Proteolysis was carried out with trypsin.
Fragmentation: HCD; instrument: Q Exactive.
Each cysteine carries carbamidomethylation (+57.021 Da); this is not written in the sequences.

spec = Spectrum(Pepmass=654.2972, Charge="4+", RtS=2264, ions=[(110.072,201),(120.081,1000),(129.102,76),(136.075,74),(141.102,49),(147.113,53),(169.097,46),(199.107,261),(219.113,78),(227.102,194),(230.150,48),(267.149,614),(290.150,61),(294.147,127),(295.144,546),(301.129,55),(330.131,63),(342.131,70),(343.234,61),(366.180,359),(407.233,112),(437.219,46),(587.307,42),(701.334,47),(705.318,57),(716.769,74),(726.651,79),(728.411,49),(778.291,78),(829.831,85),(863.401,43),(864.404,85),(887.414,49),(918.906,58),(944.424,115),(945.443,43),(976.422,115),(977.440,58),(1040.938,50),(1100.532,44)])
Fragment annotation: 147.11 is y1, 294.15 is y2, 407.23 is y3, 728.41 is y6, 1100.53 is y9, 918.91 is y15(2+), 976.42 is y16(2+), 1040.94 is y17(2+), 726.65 is y18(3+), 295.14 is b2, 366.18 is b3, 437.22 is b4, 129.10 is y1-H2O, 230.15 is y2-CH4SO, 343.23 is y3-CH4SO, 944.42 is y16-CH4SO(2+), 267.15 is a2, 141.10 is internal AP-CO, 169.10 is internal AP, 199.11 is internal PE-CO, 219.11 is internal FA, 227.10 is internal PE, 290.15 is internal FAA, 301.13 is internal YH, 342.13 is internal PEN(deam), 110.07 is Imm-H, 120.08 is Imm-F, 136.08 is Imm-Y
Call: FFAAPEN(deam)GTYDYHQEDAHILM(ox)K
Assignment confidence: 0.90
PTMs: deamidation on N7 and oxidation on M21; Molecular formula: C118H164N28O38S; Calculated mass: 2613.1482 Da; Matched intensity: 86%; Backbone bonds with an ion: 11 of 21; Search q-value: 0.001; Order taken from the database: G8-H13, Q14-D16, A17-I19